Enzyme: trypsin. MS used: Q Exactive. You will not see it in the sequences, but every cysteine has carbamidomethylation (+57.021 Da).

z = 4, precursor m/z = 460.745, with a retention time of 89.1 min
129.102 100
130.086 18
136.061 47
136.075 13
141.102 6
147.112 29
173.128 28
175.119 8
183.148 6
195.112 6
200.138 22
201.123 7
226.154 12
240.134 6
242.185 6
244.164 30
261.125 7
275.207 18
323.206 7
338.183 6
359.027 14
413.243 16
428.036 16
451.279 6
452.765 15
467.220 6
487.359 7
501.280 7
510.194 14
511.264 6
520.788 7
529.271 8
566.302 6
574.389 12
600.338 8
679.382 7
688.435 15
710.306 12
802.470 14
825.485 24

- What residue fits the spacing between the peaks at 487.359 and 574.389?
  gap=87.030; residue=serine (S); residue mass=87.032

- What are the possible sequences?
  SIHEQDTNINNSVLKK (prob. 99%)

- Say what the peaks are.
  129.10  y(1)-H2O+
147.11  y(1)+
173.13  a(2)+
130.09  y(1)-NH3+
275.21  y(2)+
688.44  y(6)+
802.47  y(7)+
510.19  HEQD internal
574.39  y(5)+
710.31  b(6)+
487.36  y(4)+
201.12  b(2)+
338.18  b(3)+
467.22  b(4)+

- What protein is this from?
  BTB/POZ domain-containing protein 8 (C1H1orf146, A0A5F8A6B3, Macaca mulatta), residues 974 to 989 (shared; other genes: 2).